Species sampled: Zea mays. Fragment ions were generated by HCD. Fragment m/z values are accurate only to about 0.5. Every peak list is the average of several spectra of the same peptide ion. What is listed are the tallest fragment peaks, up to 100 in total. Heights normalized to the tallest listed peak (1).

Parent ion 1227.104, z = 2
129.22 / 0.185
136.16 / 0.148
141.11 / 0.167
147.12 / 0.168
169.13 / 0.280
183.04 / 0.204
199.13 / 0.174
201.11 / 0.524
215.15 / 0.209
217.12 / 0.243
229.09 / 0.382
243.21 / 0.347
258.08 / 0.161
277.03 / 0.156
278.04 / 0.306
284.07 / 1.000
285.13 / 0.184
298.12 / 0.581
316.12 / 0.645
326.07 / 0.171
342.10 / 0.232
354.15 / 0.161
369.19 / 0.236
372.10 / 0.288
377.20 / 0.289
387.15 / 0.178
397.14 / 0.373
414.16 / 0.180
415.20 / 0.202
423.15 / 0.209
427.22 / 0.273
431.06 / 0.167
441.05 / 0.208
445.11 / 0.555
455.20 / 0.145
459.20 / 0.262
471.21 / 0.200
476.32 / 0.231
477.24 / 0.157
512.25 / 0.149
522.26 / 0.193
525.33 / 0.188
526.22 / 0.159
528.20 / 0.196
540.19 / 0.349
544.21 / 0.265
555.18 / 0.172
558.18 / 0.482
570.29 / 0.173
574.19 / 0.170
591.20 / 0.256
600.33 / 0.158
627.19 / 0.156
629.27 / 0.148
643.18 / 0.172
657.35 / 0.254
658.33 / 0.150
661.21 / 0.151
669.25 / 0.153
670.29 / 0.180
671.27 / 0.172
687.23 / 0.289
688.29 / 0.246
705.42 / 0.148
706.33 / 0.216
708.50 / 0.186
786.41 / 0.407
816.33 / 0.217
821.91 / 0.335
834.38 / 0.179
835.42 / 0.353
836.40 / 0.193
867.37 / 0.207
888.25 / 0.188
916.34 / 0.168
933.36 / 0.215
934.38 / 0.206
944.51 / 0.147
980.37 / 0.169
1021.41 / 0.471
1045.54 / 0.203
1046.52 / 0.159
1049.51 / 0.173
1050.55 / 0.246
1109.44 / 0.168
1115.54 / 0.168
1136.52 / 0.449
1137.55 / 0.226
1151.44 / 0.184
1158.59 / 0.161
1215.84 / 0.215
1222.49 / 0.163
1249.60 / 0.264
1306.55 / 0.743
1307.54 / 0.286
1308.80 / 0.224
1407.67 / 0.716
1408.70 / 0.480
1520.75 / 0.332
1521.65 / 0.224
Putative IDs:
1) VSEVELEFLTGIDSVEDDVVMK: 70%
2) VSEVELEFLTGIN(+0.98)SVEDDVVMK: 20%
Fragment assignments under the best match: 147.12 y1, 169.13 b2-H2O, 278.04 y2, 298.12 b3-H2O, 316.12 b3, 377.20 y3, 387.15 a4, 397.14 b4-H2O, 415.20 b4, 476.32 y4, 544.21 b5, 591.20 y5, 629.27 a6, 657.35 b6, 706.33 y6, 786.41 b7, 834.38 y15++, 835.42 y7, 836.40 y7 13C, 933.36 b8, 1021.41 y9, 1046.52 b9, 1136.52 y10, 1137.55 y10 13C, 1249.60 y11, 1306.55 y12, 1307.54 y12 13C, 1407.67 y13, 1408.70 y13 13C, 1520.75 y14, 1521.65 y14 13C